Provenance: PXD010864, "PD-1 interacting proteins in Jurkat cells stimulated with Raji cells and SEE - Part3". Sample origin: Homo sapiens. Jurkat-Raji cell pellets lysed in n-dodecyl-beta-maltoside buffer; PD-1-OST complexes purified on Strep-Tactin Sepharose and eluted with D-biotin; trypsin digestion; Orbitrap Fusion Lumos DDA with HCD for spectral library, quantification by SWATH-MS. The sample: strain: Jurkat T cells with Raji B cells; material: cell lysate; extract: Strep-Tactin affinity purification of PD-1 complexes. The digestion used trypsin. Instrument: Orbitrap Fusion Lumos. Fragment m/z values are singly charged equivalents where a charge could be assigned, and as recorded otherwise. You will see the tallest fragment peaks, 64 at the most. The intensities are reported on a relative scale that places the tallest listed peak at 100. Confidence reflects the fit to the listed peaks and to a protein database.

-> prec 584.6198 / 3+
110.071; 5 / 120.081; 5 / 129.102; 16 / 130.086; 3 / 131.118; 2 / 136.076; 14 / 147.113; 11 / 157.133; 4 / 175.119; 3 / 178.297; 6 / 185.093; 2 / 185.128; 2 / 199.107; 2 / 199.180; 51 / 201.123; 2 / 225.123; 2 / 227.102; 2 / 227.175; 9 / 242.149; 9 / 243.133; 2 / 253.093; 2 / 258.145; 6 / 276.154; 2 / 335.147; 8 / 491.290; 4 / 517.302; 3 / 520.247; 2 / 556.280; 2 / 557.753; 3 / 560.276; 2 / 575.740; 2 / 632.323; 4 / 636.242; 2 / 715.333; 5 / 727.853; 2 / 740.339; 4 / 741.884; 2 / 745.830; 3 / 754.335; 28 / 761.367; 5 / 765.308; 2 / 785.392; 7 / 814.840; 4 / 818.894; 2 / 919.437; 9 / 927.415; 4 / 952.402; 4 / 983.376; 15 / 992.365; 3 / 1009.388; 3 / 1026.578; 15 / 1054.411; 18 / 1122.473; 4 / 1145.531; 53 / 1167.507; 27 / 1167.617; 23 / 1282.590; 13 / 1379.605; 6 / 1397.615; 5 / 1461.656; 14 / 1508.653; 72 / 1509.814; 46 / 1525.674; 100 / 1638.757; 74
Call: LIQS(+27.99)HPESAEDLQEK
Confidence: 90%
Other contenders: none
Formula: C74H118N20O29
Calculated mass: 1750.8374 Da
Error: +0.1 ppm
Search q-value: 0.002
Precursor neutral mass: 1750.838 Da
Labelled peaks:
- y1, 147.113
- y2, 276.154
- y4, 517.302
- y5, 632.323
- y6, 761.367
- y8, 919.437
- y10, 1145.531
- y11, 1282.590
- y12, 1397.615
- y13, 1525.674
- y14, 1638.757
- b2, 227.175
- y1-H2O, 129.102
- y1-NH3, 130.086
- y2-H2O, 258.145
- y12-H2O, 1379.605
- y13-NH3, 1508.653
- y13-H2O++, 754.335
- a2, 199.180
- int PE-CO, 199.107
- int PE, 227.102
- int IQ, 242.149
- int S(+27.99)H, 253.093
- Imm-H, 110.071